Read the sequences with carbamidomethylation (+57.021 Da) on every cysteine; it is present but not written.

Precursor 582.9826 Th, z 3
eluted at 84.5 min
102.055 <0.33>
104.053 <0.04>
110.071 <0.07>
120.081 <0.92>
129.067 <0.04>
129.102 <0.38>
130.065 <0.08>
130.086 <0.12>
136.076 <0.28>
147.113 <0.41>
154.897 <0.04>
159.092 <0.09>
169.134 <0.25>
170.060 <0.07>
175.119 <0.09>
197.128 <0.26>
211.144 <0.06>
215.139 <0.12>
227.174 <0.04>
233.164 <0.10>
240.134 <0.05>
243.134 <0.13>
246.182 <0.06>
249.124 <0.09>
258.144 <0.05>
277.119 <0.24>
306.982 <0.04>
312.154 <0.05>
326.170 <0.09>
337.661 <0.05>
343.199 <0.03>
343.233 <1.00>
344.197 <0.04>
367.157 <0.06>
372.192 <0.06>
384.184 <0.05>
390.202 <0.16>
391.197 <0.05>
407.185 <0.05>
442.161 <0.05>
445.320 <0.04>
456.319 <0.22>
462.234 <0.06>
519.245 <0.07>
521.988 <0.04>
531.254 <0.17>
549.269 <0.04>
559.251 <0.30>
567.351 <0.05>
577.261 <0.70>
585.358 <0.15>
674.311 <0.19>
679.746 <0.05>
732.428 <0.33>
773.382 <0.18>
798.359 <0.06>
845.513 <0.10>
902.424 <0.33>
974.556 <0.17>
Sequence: KFDADPVELFEIPVK, 99%
PTMs: none
Calculated monoisotopic mass: 1745.9240 Da
Intensity explained: 82%
Backbone bonds with an ion: 12 of 14
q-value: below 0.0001
Taxon: Homo sapiens
Order taken from the database: K1-D3
Annotated peaks:
* 102.055 = imm(E)
* 120.081 = imm(F)
* 129.102 = y1-H2O
* 130.086 = y1-NH3
* 147.113 = y1
* 169.134 = int(PV-CO)
* 197.128 = int(PV)
* 211.144 = int(IP)
* 215.139 = int(EL-CO)
* 243.134 = int(EL)
* 246.182 = y2
* 249.124 = int(FE-CO)
* 277.119 = int(FE)
* 312.154 = int(DPV)
* 326.170 = int(PVE)
* 337.661 = b6^2
* 343.233 = y3
* 372.192 = int(ELF-H2O)
* 390.202 = int(ELF)
* 391.197 = b3
* 456.319 = y4
* 462.234 = b4
* 519.245 = int(ELFE)
* 549.269 = a5
* 559.251 = b5-H2O
* 567.351 = y5-H2O
* 577.261 = b5
* 585.358 = y5
* 674.311 = b6
* 732.428 = y6
* 773.382 = b7
* 845.513 = y7
* 902.424 = b8
* 974.556 = y8

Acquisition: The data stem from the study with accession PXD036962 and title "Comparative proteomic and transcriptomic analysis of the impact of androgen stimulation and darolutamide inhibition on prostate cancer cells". The sample was obtained from Homo sapiens. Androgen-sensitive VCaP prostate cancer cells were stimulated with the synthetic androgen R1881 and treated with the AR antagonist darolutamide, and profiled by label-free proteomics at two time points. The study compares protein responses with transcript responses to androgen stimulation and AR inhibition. Recorded for this sample: strain: VCaP; material: prostate cancer cell line. Protein digestion was performed with trypsin. Recorded with HCD fragmentation (instrument: Q Exactive Plus).